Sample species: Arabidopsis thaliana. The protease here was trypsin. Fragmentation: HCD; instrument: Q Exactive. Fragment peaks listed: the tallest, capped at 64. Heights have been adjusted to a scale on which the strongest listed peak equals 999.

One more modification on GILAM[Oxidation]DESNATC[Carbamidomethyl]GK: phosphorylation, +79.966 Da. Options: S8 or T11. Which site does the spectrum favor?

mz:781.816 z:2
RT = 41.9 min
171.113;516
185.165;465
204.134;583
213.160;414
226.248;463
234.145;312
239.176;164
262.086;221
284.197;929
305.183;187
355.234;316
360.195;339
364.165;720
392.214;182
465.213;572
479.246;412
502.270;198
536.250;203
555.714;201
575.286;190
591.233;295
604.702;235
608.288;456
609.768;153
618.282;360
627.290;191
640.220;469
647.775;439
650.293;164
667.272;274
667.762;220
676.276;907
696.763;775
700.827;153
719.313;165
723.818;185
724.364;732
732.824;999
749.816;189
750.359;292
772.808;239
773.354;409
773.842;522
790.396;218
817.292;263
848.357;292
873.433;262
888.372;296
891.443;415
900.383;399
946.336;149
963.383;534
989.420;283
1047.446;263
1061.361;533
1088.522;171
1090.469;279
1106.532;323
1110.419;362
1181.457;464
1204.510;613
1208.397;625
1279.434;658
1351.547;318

The modified residue is S8: GILAM[Oxidation]DES[Phospho]NATC[Carbamidomethyl]GK. When tested against y4 at 465.213, y5 at 536.250 and y6 at 650.293, the placement at S8 holds and the placement at T11 does not.

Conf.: near certain
Ion assignments:
204.13	y2
364.17	y3
465.21	y4
536.25	y5
650.29	y6
817.29	y7
946.34	y8
1061.36	y9
1208.40	y10
604.70	y10^2+
1279.43	y11
640.22	y11^2+
696.76	y12^2+
171.11	b2
284.20	b3
355.23	b4
502.27	b5
719.31	y7-H3PO4
848.36	y8-H3PO4
963.38	y9-H3PO4
1110.42	y10-H3PO4
555.71	y10-H3PO4^2+
591.23	y11-H3PO4^2+
647.78	y12-H3PO4^2+
1181.46	b11-H2O
732.82	prec-H3PO4^2+
749.82	prec-CH4SO^2+
772.81	prec-H2O^2+
262.09	internal TC[Carbamidomethyl]